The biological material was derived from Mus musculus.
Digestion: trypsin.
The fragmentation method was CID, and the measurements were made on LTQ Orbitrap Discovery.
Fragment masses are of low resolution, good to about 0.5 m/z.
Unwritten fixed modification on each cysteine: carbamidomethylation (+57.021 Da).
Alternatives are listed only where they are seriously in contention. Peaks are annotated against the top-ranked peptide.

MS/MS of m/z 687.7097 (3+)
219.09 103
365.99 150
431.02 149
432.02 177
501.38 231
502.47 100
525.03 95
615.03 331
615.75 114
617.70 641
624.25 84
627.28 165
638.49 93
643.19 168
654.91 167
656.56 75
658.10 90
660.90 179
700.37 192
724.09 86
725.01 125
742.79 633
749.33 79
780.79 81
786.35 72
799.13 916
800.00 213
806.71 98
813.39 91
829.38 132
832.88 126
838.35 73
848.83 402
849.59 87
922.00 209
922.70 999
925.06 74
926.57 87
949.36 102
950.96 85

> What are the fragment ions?
501.38 = y5, 786.35 = y8, 949.36 = y9, 617.70 = y11++, 742.79 = y13++, 799.13 = y14++, 848.83 = y15++, 922.00 = y16++, 615.03 = y16+++, 219.09 = b2, 365.99 = b3, 638.49 = b10++, 780.79 = b13++, 838.35 = b15++, 502.47 = y5 13C

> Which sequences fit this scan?
1. AM(+15.99)FVLLHRQYDGIGGLVR [99%]

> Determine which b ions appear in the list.
b2, b3, b10, b13 and b15.

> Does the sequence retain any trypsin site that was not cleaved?
Yes; the enzyme missed 1, after R8.

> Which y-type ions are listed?
y5, y8, y9, y11, y13, y14, y15 and y16.